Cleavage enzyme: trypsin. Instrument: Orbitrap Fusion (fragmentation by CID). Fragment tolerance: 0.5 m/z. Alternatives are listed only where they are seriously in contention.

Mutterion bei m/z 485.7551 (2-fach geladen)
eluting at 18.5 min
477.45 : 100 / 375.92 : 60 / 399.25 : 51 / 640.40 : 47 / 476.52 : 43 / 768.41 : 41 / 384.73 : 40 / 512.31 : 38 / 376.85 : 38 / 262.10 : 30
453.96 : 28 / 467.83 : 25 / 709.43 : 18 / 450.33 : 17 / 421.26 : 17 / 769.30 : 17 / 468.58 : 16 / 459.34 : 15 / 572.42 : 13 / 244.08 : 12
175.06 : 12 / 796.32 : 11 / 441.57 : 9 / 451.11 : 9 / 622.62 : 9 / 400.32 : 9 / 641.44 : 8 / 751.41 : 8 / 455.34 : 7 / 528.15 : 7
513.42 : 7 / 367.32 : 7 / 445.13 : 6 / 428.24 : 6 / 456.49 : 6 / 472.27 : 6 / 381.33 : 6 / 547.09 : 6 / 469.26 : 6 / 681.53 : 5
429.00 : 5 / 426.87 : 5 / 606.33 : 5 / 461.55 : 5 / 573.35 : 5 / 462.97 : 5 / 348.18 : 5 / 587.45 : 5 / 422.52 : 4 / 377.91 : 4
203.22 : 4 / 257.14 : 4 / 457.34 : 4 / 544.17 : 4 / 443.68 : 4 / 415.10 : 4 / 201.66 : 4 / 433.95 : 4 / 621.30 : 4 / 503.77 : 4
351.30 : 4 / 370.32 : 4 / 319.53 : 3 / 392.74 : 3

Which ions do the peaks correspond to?
262.10 (y2) | 399.25 (y3) | 512.31 (y4) | 640.40 (y5) | 768.41 (y6) | 384.73 (y6²⁺) | 450.33 (y7²⁺) | 203.22 (b2) | 459.34 (b4) | 572.42 (b5) | 709.43 (b6) | 796.32 (b7) | 244.08 (y2-H2O) | 751.41 (y6-NH3) | 175.06 (y1 or a2) | 476.52 (p-H2O²⁺) | 400.32 (y3+i) | 513.42 (y4+i) | 573.35 (b5+i) | 641.44 (y5+i) | 769.30 (y6+i)

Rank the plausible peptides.
AMQQLHSR
Match confidence: 99%
Lower-ranked matches: none

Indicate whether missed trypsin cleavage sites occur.
No site was missed.